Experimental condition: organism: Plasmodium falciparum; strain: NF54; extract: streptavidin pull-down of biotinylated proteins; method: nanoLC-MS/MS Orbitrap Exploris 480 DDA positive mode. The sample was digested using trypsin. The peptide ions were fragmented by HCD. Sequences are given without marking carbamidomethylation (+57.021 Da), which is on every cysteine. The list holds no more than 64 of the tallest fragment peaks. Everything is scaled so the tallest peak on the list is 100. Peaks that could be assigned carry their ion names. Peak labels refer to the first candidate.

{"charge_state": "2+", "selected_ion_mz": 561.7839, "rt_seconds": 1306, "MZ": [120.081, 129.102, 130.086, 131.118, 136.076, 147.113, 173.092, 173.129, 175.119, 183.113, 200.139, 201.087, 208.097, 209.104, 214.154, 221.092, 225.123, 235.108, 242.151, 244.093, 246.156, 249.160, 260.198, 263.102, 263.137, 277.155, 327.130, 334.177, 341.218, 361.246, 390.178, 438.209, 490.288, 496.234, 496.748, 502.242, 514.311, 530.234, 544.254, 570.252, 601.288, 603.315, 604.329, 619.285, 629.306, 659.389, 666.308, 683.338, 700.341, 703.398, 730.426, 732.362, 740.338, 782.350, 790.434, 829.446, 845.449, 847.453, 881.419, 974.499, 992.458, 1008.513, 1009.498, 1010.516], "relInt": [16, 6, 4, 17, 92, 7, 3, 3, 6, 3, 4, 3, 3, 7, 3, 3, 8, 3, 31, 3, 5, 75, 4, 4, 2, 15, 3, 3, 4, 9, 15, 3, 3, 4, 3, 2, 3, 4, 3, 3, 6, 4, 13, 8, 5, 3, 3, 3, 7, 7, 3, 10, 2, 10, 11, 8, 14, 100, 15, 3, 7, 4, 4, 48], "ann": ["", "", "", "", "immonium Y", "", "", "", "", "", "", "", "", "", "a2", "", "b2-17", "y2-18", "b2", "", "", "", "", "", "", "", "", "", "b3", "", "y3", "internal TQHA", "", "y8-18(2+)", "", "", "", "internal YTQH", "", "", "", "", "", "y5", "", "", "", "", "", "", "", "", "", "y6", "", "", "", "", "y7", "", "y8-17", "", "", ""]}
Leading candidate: IQVYTQHAY [confident, 98%]
Cleavages seen: 4 of 8
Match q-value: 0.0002